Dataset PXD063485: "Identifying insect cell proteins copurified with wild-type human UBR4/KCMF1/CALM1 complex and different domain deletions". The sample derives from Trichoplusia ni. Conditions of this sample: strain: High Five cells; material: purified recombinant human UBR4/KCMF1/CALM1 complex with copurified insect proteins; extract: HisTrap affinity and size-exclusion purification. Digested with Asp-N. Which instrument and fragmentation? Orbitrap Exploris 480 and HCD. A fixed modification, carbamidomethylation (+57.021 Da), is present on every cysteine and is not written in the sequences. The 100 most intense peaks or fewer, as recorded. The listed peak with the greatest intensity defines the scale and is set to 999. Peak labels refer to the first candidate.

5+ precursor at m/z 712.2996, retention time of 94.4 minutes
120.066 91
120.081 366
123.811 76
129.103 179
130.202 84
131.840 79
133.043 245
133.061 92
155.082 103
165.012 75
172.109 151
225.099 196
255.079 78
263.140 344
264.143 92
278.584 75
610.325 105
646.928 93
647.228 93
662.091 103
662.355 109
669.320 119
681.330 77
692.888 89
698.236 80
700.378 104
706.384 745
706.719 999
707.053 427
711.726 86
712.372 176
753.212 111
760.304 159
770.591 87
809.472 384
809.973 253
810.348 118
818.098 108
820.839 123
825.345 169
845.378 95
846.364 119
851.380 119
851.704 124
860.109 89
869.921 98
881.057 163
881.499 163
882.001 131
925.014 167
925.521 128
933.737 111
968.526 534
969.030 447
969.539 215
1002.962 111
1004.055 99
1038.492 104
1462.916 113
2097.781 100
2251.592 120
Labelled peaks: 263.140 -> y2 | 869.921 -> y13++ | 1002.962 -> y15++ | 1038.492 -> y16++ | 647.228 -> b5 | 760.304 -> b6 | 698.236 -> b11++ | 2097.781 -> b17 | 120.081 -> imm(F) | 133.043 -> imm(C(cam)) | 264.143 -> y2 M+1
Likeliest peptide: DCSHFLCSNCNSAHEFMRCFENHRVVPF - 90%
Mods: only the fixed ones
Formula: C150H217N47O45S5
Calculated monoisotopic mass: 3556.4740 Da
Error: -3.5 ppm
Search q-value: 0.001
From protein: Brain tumor protein-like (LOC113508404, A0A7E5X1Z5)
Position in protein: 131-158
Taxon: Trichoplusia ni
Precursor neutral mass: 3556.462 Da